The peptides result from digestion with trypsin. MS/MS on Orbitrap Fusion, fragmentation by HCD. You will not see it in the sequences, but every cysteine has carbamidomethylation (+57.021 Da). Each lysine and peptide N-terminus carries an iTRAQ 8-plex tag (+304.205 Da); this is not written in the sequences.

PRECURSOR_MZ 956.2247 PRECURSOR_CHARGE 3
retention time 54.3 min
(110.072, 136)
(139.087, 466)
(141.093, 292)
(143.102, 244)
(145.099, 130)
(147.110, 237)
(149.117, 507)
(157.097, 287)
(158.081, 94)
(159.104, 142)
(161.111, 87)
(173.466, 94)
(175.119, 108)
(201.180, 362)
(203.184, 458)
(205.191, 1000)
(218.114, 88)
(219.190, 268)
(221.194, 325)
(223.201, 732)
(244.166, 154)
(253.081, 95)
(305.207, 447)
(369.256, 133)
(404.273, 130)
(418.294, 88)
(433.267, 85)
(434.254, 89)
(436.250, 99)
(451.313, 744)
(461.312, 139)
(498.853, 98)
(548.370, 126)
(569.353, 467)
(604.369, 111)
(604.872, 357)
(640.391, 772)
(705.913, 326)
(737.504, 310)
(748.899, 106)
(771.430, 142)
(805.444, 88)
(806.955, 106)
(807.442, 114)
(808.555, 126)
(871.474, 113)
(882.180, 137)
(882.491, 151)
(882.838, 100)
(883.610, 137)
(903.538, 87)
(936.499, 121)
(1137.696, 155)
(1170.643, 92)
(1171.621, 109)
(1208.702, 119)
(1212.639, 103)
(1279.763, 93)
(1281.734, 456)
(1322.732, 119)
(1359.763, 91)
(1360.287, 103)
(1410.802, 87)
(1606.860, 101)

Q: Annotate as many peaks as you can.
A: 305.207 = whole tag, 369.256 = b(1)^2, 451.313 = y(1), 461.312 = b(3)^2, 498.853 = y(3)^2, 569.353 = b(5)^2, 604.872 = b(6)^2, 640.391 = b(7)^2, 705.913 = b(8)^2, 737.504 = b(1), 771.430 = b(9)^2, 806.955 = b(10)^2, 808.555 = b(2), 871.474 = b(11)^2, 883.610 = y(2), 1137.696 = b(5), 1208.702 = b(14)^2, 1279.763 = b(7), 1410.802 = b(8)

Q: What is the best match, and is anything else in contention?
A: KAITDAAMMAEELKK
Estimated confidence: 99%

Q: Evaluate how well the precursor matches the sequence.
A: With a calculated m/z of 956.2320, the error comes to -7.7 ppm.

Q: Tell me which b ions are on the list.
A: b1, b2, b3, b5, b6, b7, b8, b9, b10, b11 and b14.